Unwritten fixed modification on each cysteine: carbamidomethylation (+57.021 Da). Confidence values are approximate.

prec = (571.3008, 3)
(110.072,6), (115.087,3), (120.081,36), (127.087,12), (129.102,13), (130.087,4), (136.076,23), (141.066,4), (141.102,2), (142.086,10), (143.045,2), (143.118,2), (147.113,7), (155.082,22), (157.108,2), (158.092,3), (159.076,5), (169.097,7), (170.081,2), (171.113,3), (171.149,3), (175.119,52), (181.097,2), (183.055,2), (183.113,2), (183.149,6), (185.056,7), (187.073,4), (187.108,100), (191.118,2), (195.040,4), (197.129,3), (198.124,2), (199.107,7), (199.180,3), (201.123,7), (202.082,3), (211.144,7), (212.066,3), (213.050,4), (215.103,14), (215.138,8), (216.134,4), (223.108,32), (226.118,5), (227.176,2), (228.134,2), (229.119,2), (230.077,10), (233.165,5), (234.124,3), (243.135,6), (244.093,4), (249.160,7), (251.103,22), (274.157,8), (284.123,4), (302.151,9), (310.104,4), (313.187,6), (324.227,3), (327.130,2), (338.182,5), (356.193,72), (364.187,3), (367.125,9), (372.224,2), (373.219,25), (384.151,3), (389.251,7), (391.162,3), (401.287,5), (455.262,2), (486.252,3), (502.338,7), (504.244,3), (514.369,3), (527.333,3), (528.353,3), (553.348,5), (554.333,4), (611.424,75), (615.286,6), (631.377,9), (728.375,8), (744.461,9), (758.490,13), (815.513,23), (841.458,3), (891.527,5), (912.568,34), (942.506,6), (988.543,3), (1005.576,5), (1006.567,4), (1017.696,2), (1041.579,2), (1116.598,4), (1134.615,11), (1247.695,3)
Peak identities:
- 120.081: imm F
- 129.102: y1-H2O
- 130.087: y1-NH3
- 136.076: imm Y
- 147.113: y1
- 187.108: a2
- 215.103: b2
- 284.123: b3-H2O
- 364.187: int(SYI)
- 372.224: y3-NH3
- 389.251: y3
- 391.162: int(ENF)
- 502.338: y4
- 504.244: int(IENF)
- 631.377: y5
- 744.461: y6
- 891.527: y7
- 988.543: y8-NH3
- 1005.576: y8
- 1116.598: y9-H2O
- 1134.615: y9
- 1247.695: y10
Top candidate: DVSYIENFIEINKK [high, 99%]
Theoretical neutral mass: 1710.8829 Da
Precursor error: -1.3 ppm
Cleavages seen: 10 of 13
Order taken from the database: D1-V2, S3-Y4, N12-K13

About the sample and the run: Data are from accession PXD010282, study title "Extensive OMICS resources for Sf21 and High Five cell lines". The study covers Spodoptera frugiperda and Trichoplusia ni. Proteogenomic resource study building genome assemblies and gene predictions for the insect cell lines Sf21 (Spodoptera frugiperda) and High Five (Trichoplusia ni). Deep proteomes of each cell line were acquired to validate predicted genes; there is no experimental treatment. The sample: strain: Sf21; material: cells; extract: tryptic peptides, high pH reversed-phase prefractionated; method: MaxQuant Andromeda peak list, HCD FTMS. The proteins had been digested by trypsin. Processing: isotope clusters collapsed and converted to charge 1; other peaks left as measured.